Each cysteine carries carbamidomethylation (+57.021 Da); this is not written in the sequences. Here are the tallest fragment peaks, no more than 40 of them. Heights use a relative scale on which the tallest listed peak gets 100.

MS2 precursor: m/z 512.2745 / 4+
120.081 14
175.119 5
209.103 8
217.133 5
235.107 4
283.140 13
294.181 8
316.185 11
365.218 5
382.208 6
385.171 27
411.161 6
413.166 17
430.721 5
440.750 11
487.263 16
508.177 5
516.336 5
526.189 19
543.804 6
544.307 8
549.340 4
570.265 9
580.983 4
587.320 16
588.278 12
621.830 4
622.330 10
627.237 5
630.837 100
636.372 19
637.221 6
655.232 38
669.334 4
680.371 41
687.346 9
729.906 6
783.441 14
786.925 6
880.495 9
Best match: FSAPANVVSSILNDDRKGR [0.99]
Mods: none
Elemental formula: C87H144N28O29
Monoisotopic mass: 2045.0654 Da
Mass error: +1.7 ppm
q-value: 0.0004
Neutral mass: 2045.069 Da
Order not shown by the fragments: F1-S2, P4-A5, N13-D14, R16-G18
Matched peaks:
120.081	F immonium
175.119	y1
235.107	b2
283.140	internal PAN
316.185	y5++
382.208	internal PANV
430.721	y7++
487.263	y8++
516.336	y4
543.804	y9++
544.307	y9++ iso1
570.265	b6-H2O
580.983	y16+++
587.320	y10++
588.278	b6
621.830	y11-H2O++
630.837	y11++
669.334	b7-H2O
680.371	y12++
687.346	b7
729.906	y13++
786.925	y14++

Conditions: Organism of origin: Escherichia coli. Sample details: run type: fraction series; strain: K12; material: cells; treatment: photo-leucine labelling and in-cell UV crosslinking; dose: 0.75 mM photo-leucine; time: 22 h growth; medium: M9 minimal medium with 0.2% glucose; extract: membrane fraction, crosslinked peptides enriched by SCX and SEC; fraction: SCX20_SEC10. The proteins underwent trypsin digestion. Data acquired on Orbitrap Fusion Lumos.